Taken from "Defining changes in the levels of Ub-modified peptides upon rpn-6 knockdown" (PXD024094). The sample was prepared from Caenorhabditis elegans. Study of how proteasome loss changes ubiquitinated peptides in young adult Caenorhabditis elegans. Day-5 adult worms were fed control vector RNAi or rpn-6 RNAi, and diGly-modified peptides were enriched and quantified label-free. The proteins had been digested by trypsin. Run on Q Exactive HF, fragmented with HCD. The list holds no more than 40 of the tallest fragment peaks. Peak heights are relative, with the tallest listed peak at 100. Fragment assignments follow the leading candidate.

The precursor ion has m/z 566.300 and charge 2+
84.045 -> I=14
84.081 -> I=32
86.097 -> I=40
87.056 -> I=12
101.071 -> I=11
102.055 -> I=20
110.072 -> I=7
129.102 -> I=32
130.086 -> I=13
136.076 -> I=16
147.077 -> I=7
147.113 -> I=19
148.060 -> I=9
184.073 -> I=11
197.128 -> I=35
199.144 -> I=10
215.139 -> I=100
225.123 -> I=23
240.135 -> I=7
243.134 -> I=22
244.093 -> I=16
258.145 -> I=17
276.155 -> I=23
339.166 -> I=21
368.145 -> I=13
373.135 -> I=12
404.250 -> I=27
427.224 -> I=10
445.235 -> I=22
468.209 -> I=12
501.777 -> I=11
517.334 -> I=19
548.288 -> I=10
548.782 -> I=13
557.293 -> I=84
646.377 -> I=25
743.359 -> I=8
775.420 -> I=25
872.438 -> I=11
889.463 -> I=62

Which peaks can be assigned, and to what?
84.045 Imm-E-H2O, 84.081 Imm-K-NH3, 86.097 Imm-L/I, 87.056 Imm-N, 102.055 a1, 129.102 y1-H2O, 130.086 y1-NH3, 147.113 y1, 215.139 a2, 225.123 b2-H2O, 243.134 b2, 244.093 int(NE), 258.145 y2-H2O, 276.155 y2, 339.166 b3-H2O, 373.135 int(NEE), 404.250 y3, 445.235 y7++, 468.209 b4-H2O, 501.777 y8++, 517.334 y4, 557.293 parent-H2O++, 646.377 y5, 775.420 y6, 872.438 y7-NH3, 889.463 y7

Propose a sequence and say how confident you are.
ELNEEIKEK - 0.99